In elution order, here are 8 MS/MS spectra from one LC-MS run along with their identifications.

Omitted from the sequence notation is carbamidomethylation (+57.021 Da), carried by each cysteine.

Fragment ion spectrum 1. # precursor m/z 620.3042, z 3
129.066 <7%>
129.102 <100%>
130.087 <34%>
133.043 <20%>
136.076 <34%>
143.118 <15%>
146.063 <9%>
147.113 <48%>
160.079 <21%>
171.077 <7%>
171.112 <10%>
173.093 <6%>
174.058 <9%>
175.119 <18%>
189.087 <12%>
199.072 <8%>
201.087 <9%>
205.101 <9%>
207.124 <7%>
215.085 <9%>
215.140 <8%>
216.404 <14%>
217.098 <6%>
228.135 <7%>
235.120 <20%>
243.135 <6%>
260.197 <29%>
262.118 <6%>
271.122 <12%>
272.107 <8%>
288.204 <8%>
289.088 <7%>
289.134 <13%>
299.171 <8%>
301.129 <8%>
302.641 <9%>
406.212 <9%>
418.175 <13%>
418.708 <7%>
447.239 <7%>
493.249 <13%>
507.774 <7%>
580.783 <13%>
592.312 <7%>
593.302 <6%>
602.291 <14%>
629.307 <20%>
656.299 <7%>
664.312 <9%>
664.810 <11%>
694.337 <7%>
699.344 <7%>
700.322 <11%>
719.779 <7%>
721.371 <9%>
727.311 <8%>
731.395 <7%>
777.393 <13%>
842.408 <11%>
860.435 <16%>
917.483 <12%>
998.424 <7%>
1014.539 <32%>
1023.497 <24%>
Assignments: y1 +K (147.11), y2 +L (260.20), y7 (731.40), y8 +E (860.44), y9 +Y (1023.50), y10 2+ +H (580.78), y11 2+ +P (629.31), y13 2+ +LA (721.37), b2 +CK (289.13), b3 +E (418.18), b5 +LA (602.29), b6 +P (699.34), b7 2+ +H (418.71), b11 2+ (664.81), b12 2+ +A (700.32), y1-H2O (129.10), y1-NH3 (130.09), b2-H2O (271.12), b2-NH3 (272.11), a1 (133.04), int. EA-CO (173.09), int. EA (201.09), int. PH-CO (207.12), int. EL-CO (215.14), int. PH (235.12), int. EL (243.14), int. HY (301.13), Imm-Y (136.08)
Plausible peptides:
1) CKELAPHYEEAAAELK	0.99
Bonds covered: 11 of 15
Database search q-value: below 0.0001
Stretches of unproven order: C1-K2, L4-A5, E10-A11, A13-E14

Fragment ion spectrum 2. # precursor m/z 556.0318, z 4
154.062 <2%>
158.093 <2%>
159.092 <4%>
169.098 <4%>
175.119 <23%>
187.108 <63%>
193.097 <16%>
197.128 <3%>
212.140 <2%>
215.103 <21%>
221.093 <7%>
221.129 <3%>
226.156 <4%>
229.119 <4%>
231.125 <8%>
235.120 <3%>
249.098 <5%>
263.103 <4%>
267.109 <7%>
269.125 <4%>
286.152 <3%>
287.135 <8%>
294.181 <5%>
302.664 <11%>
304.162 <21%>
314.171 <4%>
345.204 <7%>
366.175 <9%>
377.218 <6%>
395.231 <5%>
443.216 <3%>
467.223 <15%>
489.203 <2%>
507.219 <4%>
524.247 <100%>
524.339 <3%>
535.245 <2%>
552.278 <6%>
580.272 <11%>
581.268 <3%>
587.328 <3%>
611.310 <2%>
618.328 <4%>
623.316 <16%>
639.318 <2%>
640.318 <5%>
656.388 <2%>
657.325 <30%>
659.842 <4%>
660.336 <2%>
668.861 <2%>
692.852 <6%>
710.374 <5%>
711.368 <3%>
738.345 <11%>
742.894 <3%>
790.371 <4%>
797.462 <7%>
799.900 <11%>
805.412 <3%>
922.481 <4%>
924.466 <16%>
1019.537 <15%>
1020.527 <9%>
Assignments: y1 +R (175.12), y2 +E (304.16), y3 +Y (467.22), y4 +G (524.25), y5 +V (623.32), y6 +D (738.35), y11 2+ (640.32), b2 +DV (215.10), b3 +V (314.17), b4 +E (443.22), b5 +H (580.27), b7 +PK (805.41), b11 2+ (618.33), b12 2+ +T (668.86), b14 2+ +FD (799.90), y1-NH3 (158.09), y2-H2O (286.15), y2-NH3 (287.14), y4-NH3 (507.22), b8-H2O (924.47), b12-H2O 2+ (659.84), b12-NH3 2+ (660.34), a2 (187.11), a5 (552.28), int. GY-CO (193.10), int. PV (197.13), int. GY (221.09), int. PK (226.16), int. VE (229.12), int. HP (235.12), int. EH-H2O (249.10), int. FD (263.10), int. EH (267.11), int. PPV (294.18), int. VEH (366.18), int. PPVT (395.23), int. PKHPPV (656.39), int. PPVTFD (657.33)
Plausible peptides:
1) DVVEHPKHPPVTFDVGYER	0.99
Bonds covered: 14 of 18
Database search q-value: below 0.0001
Stretches of unproven order: D1-V2, P6-K7, P9-V11

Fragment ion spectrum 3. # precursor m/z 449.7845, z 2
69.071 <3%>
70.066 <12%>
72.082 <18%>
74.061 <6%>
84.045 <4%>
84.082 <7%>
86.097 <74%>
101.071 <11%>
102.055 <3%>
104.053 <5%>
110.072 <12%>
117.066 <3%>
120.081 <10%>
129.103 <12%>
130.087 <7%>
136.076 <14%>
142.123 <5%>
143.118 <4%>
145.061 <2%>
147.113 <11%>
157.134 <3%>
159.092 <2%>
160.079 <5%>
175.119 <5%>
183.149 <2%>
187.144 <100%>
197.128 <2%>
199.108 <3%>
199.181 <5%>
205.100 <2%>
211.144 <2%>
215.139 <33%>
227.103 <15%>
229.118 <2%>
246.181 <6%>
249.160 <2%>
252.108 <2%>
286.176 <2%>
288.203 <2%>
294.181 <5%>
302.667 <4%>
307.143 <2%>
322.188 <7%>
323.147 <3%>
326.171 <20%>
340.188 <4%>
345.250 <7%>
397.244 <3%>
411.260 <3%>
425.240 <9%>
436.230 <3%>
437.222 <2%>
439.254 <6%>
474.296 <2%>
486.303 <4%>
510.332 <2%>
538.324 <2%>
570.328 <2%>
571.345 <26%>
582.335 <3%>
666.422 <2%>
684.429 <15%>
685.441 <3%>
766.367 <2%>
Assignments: y1 +K (147.11), y2 +V (246.18), y3 +V (345.25), y4 +E (474.30), y5 +P (571.35), y5 2+ (286.18), y6 +I (684.43), b2 +TI (215.14), y1-H2O (129.10), y1-NH3 (130.09), y6-H2O (666.42), b2-H2O (197.13), a1 (74.06), a2 (187.14), int. IP-CO (183.15), int. PE-CO (199.11), int. IP (211.14), int. PE (227.10), int. EV (229.12), int. PEV (326.17), int. IPE (340.19), int. PEVV (425.24), int. IPEV (439.25), Imm-P (70.07), Imm-V (72.08), Imm-E-H2O (84.05), Imm-K-NH3 (84.08), Imm-L/I (86.10), Imm-E (102.06)
Plausible peptides:
1) TIIPEVVK	0.99
Bonds covered: 6 of 7
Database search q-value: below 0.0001
Stretches of unproven order: T1-I2

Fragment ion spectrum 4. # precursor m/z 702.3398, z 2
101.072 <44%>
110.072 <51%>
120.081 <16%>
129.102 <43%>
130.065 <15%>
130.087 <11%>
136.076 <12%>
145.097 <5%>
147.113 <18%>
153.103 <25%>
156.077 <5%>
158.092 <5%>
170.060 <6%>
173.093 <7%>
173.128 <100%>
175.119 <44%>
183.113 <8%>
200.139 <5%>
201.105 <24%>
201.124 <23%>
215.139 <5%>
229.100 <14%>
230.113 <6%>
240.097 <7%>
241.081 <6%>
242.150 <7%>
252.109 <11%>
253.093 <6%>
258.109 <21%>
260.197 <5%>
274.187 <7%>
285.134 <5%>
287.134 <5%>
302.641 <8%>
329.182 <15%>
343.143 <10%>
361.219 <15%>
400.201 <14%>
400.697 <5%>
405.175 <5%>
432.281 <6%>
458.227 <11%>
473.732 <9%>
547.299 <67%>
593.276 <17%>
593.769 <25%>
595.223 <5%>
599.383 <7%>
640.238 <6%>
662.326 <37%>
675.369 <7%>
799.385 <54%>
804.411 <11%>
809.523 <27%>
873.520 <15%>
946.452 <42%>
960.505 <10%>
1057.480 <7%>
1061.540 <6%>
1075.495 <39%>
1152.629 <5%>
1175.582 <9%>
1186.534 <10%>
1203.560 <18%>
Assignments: y1 +R (175.12), y2 +V (274.19), y3 +S (361.22), y4 +W (547.30), y5 +D (662.33), y6 +H (799.39), y6 2+ (400.20), y7 +F (946.45), y7 2+ (473.73), y8 +E (1075.50), y9 +Q (1203.56), b2 +SL (201.12), b3 +Q (329.18), b4 +E (458.23), y1-NH3 (158.09), y8-H2O (1057.48), y9-NH3 (1186.53), y9-H2O 2+ (593.28), y9-NH3 2+ (593.77), b2-H2O (183.11), a2 (173.13), int. QE-CO (230.11), int. QE-H2O (240.10), int. LQ (242.15), int. HD (253.09), int. QE (258.11), int. FH (285.13), int. QEF (405.18), Imm-Q (101.07), Imm-H (110.07), Imm-F (120.08)
Plausible peptides:
1) SLQEFHDWSVR	0.99
Bonds covered: 9 of 10
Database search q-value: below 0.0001
Stretches of unproven order: S1-L2

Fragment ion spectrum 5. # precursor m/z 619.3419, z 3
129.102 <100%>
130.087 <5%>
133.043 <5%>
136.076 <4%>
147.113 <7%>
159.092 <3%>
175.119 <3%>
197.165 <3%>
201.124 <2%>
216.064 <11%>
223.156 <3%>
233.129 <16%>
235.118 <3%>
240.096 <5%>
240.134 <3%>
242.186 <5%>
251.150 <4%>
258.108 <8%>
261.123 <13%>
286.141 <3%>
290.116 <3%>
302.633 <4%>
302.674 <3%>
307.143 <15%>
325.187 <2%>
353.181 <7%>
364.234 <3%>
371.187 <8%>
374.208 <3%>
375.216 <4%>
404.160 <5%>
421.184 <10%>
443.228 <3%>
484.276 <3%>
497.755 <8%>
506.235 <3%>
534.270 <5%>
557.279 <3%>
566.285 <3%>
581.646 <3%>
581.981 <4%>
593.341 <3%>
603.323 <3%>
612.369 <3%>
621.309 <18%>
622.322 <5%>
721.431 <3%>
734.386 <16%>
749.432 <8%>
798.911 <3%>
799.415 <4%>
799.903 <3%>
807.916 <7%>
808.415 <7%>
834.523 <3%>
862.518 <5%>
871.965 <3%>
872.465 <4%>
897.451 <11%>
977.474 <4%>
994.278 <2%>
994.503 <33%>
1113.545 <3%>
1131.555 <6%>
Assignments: y1 +K (147.11), y2 +C (307.14), y3 +N (421.18), y4 +L (534.27), y6 +LS (734.39), y7 +Y (897.45), y8 +P (994.50), y8 2+ (497.76), y9 +H (1131.56), y9 2+ (566.29), y13 2+ (807.92), y14 2+ +K (871.97), y14 3+ (581.65), b2 +IK (242.19), b5 +EQL (612.37), b7 +LH (862.52), y1-H2O (129.10), y1-NH3 (130.09), y2-NH3 (290.12), y3-NH3 (404.16), y8-NH3 (977.47), y9-H2O (1113.55), y9-H2O 2+ (557.28), y13-H2O 2+ (798.91), a7 (834.52), int. LS (201.12), int. LH-CO (223.16), int. PY-CO (233.13), int. HP (235.12), int. EQ-H2O (240.10), int. LH (251.15), int. EQ (258.11), int. PY (261.12), int. LLH (364.23), int. PYL (374.21), int. EQLL (484.28), Imm-C(cam) (133.04), Imm-Y (136.08), y14 3+ isotope (581.98), y13-H2O 2+ isotope (799.42), y13 2+ isotope (808.42), y14 2+ isotope (872.47)
Plausible peptides:
1) IKEQLLHPYLSLNCK	0.99
Bonds covered: 11 of 14
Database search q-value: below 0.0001
Stretches of unproven order: E3-L5, L10-S11

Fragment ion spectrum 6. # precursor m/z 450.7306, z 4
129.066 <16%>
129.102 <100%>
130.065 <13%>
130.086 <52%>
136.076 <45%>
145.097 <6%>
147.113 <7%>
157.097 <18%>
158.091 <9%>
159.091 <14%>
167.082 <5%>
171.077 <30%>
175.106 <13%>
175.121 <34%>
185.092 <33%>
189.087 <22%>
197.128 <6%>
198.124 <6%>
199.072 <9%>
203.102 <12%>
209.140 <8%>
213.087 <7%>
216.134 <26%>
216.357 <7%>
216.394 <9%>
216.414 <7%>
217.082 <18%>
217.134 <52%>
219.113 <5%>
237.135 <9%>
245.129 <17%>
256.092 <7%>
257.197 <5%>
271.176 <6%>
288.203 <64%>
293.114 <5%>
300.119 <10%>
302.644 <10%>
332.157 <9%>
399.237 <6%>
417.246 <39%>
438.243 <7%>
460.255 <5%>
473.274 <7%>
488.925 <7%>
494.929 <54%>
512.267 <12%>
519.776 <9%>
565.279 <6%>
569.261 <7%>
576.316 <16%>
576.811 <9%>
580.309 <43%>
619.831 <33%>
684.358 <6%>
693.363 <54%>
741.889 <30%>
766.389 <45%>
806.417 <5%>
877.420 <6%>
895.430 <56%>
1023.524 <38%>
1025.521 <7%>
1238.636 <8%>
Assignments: y1 +R (175.12), y2 +L (288.20), y3 +E (417.25), y4 +Y (580.31), y5 +W (766.39), y6 +E (895.43), y7 +K (1023.52), y7 2+ (512.27), y8 2+ +K (576.32), y9 2+ +S (619.83), y10 2+ +F (693.36), y11 2+ +P (741.89), y11 3+ (494.93), b2 +TT (203.10), y1-NH3 (158.09), y2-NH3 (271.18), y3-H2O (399.24), y6-H2O (877.42), y10-H2O 2+ (684.36), b2-H2O (185.09), b3-H2O (300.12), a2 (175.11), int. TD-CO (189.09), int. SK-H2O (198.12), int. TD-H2O (199.07), int. DP (213.09), int. SK (216.13), int. TD (217.08), int. PF-CO (217.13), int. PF (245.13), int. KK (257.20), int. YE (293.11), int. PFSK (460.26), int. SKKE (473.27), Imm-Y (136.08), Imm-W (159.09)
Plausible peptides:
1) TTDPFSKKEWYELR	0.99
Bonds covered: 12 of 13
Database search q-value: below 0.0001
Stretches of unproven order: none

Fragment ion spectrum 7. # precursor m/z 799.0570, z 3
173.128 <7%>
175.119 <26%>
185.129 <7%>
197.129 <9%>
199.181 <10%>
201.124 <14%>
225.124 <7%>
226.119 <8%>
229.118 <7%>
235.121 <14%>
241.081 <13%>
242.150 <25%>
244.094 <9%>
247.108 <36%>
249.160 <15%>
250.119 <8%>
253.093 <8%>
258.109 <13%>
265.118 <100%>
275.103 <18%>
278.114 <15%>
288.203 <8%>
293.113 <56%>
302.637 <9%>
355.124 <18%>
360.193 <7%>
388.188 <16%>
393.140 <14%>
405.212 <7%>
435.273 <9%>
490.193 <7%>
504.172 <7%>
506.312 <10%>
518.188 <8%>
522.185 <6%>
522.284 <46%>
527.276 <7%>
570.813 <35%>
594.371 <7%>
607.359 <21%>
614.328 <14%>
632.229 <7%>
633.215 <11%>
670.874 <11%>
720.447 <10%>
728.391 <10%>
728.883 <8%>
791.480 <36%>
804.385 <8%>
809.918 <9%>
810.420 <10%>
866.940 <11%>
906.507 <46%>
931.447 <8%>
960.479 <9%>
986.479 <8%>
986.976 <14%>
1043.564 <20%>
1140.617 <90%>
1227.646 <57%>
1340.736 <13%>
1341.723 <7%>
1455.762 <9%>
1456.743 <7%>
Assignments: y1 +R (175.12), y2 +L (288.20), y3 +F (435.27), y4 +A (506.31), y5 +T (607.36), y6 +L (720.45), y7 +A (791.48), y8 +D (906.51), y9 +H (1043.56), y9 2+ (522.28), y10 +P (1140.62), y10 2+ (570.81), y11 +S (1227.65), y11 2+ (614.33), y12 +I (1340.74), y12 2+ (670.87), y13 +D (1455.76), y13 2+ (728.39), y14 2+ +Y (809.92), y15 2+ +N (866.94), y16 2+ +E (931.45), b2 +EY (293.11), y17-H2O 2+ (986.48), y17-NH3 2+ (986.98), b2-H2O (275.10), b3-H2O (388.19), a2 (265.12), int. IS-CO (173.13), int. AL (185.13), int. IS (201.12), int. DI (229.12), int. PH (235.12), int. LQ (242.15), int. EN (244.09), int. NY-CO (250.12), int. HD (253.09), int. QE (258.11), int. NY (278.11), int. NYD (393.14), int. YLQ (405.21), int. ENYD (522.19), y14 2+ isotope (810.42)
Plausible peptides:
1) EYLQENYDISPHDALTAFLR	0.99
Bonds covered: 17 of 19
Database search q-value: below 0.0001
Stretches of unproven order: E1-Y2, L3-Q4

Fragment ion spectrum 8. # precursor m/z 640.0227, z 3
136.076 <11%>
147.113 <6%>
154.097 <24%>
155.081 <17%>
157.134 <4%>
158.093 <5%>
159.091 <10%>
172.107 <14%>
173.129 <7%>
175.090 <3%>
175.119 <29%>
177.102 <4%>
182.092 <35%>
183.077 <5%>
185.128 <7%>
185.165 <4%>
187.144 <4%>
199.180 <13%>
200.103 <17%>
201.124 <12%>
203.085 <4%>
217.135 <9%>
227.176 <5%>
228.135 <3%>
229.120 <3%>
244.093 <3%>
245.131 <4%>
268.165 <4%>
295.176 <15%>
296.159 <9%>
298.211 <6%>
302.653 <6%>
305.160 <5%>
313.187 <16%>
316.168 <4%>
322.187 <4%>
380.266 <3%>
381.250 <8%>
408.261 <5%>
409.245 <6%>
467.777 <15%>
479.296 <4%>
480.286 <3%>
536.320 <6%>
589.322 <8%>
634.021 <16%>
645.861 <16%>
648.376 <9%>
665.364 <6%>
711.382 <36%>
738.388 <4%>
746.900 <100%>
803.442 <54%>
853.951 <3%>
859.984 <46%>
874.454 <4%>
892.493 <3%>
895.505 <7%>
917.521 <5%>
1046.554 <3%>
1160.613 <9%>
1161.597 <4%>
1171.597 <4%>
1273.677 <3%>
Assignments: y1 +R (175.12), y2 +F (322.19), y4 +TI (536.32), y5 +E (665.36), y7 2+ +LR (467.78), y9 2+ +NE (589.32), y10 2+ +I (645.86), y11 2+ +M (711.38), y12 2+ +A (746.90), y13 2+ +I (803.44), y14 2+ +L (859.98), y15 2+ +A (895.51), b2 +QA (200.10), b3 +L (313.19), y1-NH3 (158.09), y2-NH3 (305.16), y7-NH3 (917.52), y8-NH3 (1046.55), y9-NH3 (1160.61), y12-NH3 2+ (738.39), b2-H2O (182.09), b2-NH3 (183.08), b3-H2O (295.18), b3-NH3 (296.16), b4-H2O (408.26), b4-NH3 (409.25), b5-H2O (479.30), b5-NH3 (480.29), a2 (172.11), precursor-H2O 3+ (634.02), int. AL-CO (157.13), int. AM-CO (175.09), int. AL (185.13), int. LI-CO (199.18), int. AM (203.09), int. MI-CO (217.14), int. LI (227.18), int. IN (228.14), int. NE (244.09), int. MI (245.13), int. ALI (298.21), int. IAM (316.17)
Plausible peptides:
1) QALIAMINELRETIFR	0.99
Bonds covered: 12 of 15
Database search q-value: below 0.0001
Stretches of unproven order: N8-E9, L10-R11, T13-I14

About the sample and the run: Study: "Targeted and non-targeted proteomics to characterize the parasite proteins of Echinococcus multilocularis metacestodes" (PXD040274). Sample source (organism): Echinococcus multilocularis. Sample conditions: material: metacestode vesicle tissue; method: nanoLC C18, Q Exactive, data-dependent label-free. The protein sample was treated with trypsin for digestion. Fragmentation technique: HCD.